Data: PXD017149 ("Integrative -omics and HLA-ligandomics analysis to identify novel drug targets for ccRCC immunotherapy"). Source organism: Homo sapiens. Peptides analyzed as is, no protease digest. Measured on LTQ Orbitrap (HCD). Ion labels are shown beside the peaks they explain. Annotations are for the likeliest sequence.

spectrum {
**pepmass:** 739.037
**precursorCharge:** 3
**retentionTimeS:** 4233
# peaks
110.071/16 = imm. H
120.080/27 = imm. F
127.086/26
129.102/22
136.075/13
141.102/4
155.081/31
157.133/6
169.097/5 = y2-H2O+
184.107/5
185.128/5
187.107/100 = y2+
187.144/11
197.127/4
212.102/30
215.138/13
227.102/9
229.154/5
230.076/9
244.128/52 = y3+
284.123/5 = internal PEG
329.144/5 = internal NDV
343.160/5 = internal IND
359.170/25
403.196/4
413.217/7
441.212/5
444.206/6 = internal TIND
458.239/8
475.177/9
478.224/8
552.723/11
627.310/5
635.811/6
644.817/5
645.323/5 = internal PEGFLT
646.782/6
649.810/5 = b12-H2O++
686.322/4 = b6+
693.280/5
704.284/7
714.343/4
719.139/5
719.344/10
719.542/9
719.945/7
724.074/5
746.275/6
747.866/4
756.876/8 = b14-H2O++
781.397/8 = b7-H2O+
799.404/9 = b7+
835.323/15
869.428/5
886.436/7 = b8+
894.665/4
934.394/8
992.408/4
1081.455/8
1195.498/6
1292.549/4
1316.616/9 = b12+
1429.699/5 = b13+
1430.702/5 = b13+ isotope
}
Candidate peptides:
- ESGKFHISPEGFLTINDVGPA - 0.90
Theoretical neutral mass: 2214.0957 Da; Bonds covered: 7 of 20; Source protein: Peroxidasin homolog (PXDN, Q92626); Organism: Homo sapiens; Observed mass: 2214.089 Da; Stretches of unproven order: E1-H6, P9-F12, T14-V18, P20-A21